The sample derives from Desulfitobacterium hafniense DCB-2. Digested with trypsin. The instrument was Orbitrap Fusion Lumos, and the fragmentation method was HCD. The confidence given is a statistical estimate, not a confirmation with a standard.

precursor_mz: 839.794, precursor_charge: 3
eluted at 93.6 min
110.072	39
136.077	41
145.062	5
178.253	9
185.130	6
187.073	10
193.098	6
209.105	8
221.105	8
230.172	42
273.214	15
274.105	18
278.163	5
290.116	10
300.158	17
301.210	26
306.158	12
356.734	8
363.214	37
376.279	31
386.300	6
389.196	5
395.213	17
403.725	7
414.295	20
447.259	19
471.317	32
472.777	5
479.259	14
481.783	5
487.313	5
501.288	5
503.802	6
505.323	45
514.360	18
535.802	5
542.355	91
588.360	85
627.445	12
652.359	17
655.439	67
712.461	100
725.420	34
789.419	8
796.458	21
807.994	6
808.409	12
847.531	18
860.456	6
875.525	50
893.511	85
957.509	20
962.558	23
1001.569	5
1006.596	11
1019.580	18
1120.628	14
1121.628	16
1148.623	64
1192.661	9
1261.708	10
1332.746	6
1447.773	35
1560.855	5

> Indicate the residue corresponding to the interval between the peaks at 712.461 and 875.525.
The residue matching the gap of 163.064 is tyrosine (Y), residue mass 163.063.

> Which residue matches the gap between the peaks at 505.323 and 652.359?
With a residue mass of 147.035, methionine (M) with oxidation matches the gap of 147.036.

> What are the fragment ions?
110.072 [H immonium]; 136.077 [Y immonium]; 145.062 [int SG]; 185.130 [int AI]; 187.073 [int GE]; 209.105 [int AH]; 230.172 [cleaved tag]; 273.214 [a1]; 274.105 [int SGE]; 300.158 [int GEL]; 301.210 [b1]; 306.158 [int PAH]; 363.214 [y4-CH4SO++]; 376.279 [y1]; 386.300 [a2]; 395.213 [y4++]; 414.295 [b2]; 447.259 [y6-CH4SO++]; 471.317 [b3]; 479.259 [y6++]; 487.313 [y2-H2O]; 503.802 [y7-CH4SO++]; 505.323 [y2]; 514.360 [a4]; 535.802 [y7++]; 542.355 [b4]; 588.360 [y3-CH4SO]; 627.445 [a5]; 652.359 [y3]; 655.439 [b5]; 712.461 [b6]; 725.420 [y4-CH4SO]; 789.419 [y4]; 796.458 [y5-CH4SO]; 847.531 [a7]; 860.456 [y5]; 875.525 [b7]; 893.511 [y6-CH4SO]; 957.509 [y6]; 962.558 [b8]; 1001.569 [b9-H2O]; 1006.596 [y7-CH4SO]; 1019.580 [b9]; 1120.628 [a10]; 1121.628 [y8-CH4SO]; 1148.623 [b10]; 1192.661 [y9-CH4SO]; 1261.708 [b11]; 1332.746 [b12]; 1447.773 [b13]; 1560.855 [b14]

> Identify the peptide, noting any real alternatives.
(tmt)-ALGAIGYSGELADLPAHM(ox)EK(tmt) (0.99)

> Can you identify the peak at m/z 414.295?
m/z 414.295 represents b2, namely the first 2 residues (AL), charge 1+.

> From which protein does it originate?
Methylthioribose-1-phosphate isomerase (mtnA, B8FRM1), residues 58 to 77.

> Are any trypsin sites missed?
Count: 0.

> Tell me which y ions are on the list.
y1, y2, y3, y4, y5, y6 and y7.